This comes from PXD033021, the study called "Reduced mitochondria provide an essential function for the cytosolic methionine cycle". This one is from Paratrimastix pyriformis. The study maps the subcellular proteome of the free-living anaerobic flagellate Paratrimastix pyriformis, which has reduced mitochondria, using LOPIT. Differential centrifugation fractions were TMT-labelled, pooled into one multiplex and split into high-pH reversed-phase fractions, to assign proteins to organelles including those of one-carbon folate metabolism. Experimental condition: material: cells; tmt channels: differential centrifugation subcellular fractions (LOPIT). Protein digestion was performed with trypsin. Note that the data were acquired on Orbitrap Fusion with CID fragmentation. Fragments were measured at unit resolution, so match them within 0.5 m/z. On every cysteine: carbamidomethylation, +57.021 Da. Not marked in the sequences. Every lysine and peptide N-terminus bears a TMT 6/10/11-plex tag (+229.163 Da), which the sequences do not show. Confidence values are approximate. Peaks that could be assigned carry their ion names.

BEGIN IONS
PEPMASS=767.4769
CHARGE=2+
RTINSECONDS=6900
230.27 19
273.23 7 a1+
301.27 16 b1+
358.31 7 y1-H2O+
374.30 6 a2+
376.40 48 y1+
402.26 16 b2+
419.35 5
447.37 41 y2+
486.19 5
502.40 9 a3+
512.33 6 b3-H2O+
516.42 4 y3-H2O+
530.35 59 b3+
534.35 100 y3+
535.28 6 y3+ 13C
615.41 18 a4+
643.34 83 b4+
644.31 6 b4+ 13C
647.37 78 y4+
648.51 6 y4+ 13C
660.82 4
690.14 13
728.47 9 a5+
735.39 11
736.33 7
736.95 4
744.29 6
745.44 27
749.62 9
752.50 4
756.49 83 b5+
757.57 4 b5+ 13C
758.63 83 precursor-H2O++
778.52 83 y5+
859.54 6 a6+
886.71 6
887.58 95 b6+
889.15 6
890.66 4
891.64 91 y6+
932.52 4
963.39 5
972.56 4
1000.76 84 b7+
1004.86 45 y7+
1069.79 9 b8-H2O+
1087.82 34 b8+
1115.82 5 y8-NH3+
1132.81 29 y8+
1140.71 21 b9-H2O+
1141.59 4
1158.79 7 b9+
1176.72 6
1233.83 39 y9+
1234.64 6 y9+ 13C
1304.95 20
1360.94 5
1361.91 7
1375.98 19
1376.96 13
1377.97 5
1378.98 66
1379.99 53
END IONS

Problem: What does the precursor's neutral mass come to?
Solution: Multiplying (m/z − 1.00728) by 2 gives a neutral mass of 1532.939 Da.

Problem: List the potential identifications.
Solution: ATQLLMLSAK
Assignment confidence: secure, 99%

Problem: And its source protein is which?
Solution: Narbonolide/10-deoxymethynolide synthase PikA1 (PAPYR_8948, A0ABQ8U9J5), residues 9725 to 9734.

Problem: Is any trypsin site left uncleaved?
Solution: None present.

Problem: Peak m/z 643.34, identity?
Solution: The signal at m/z 643.34 corresponds to b4+, namely the first 4 residues (ATQL), charge 1+.

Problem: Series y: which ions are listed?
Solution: y1, y2, y3, y4, y5, y6, y7, y8 and y9.